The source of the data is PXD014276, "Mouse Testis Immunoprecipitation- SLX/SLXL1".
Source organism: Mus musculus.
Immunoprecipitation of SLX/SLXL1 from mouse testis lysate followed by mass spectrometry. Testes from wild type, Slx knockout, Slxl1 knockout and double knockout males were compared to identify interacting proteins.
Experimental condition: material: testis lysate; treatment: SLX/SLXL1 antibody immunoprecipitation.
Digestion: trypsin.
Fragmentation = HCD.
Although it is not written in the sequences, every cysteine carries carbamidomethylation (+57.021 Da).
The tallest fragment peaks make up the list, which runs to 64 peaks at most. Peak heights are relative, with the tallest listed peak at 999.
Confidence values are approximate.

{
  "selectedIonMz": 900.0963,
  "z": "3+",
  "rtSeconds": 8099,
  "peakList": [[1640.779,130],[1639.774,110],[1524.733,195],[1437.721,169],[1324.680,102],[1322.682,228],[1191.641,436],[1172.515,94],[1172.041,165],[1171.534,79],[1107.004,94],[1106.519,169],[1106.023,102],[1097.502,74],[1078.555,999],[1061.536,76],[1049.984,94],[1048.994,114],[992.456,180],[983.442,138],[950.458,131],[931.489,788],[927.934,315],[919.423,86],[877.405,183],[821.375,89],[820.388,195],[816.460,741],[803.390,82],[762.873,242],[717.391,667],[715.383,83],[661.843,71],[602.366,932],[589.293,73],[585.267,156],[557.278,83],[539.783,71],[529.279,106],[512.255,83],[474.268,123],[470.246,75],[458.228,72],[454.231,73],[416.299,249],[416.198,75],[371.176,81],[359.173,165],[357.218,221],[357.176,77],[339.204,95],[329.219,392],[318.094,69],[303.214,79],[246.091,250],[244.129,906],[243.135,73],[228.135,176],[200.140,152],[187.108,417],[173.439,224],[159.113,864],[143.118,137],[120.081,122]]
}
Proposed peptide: SVGLMNLETNN(deam)SDMLFDVDGELRK
Conf.: very strong
Molecular formula: C113H184N30O42S2; Calculated monoisotopic mass: 2697.2626 Da; Bonds covered: 20 of 23; Observed mass: 2697.267 Da; Order not fixed by the main ion series: S1-V2, G20-E21, R23-K24
Annotated peaks: 303.214 -> y(2), 416.299 -> y(3), 602.366 -> y(5), 717.391 -> y(6), 816.460 -> y(7), 931.489 -> y(8), 1078.555 -> y(9), 539.783 -> y(9)^2+, 1191.641 -> y(10), 1322.682 -> y(11), 661.843 -> y(11)^2+, 1437.721 -> y(12), 1524.733 -> y(13), 762.873 -> y(13)^2+, 1639.774 -> y(14), 820.388 -> y(14)^2+, 877.405 -> y(15)^2+, 927.934 -> y(16)^2+, 992.456 -> y(17)^2+, 1048.994 -> y(18)^2+, 1106.023 -> y(19)^2+, 1171.534 -> y(20)^2+, 187.108 -> b(2), 244.129 -> b(3), 357.218 -> b(4), 715.383 -> b(7), 200.140 -> y(3)-17^2+, 1061.536 -> y(9)-17, 919.423 -> y(16)-17^2+, 983.442 -> y(17)-18^2+, 1097.502 -> y(19)-17^2+, 339.204 -> b(4)-18, 470.246 -> b(5)-18, 585.267 -> b(6)-17, 159.113 -> a(2), 329.219 -> a(4), 228.135 -> int NL, 243.135 -> int LE, 246.091 -> int MN, 318.094 -> int N(deam)SD, 357.176 -> int NLE, 359.173 -> int LMN, 416.198 -> int GLMN, 458.228 -> int NLET, 120.081 -> imm(F), 1106.519 -> y(19)^2+ M+1, 1172.041 -> y(20)^2+ M+1, 1640.779 -> y(14) M+1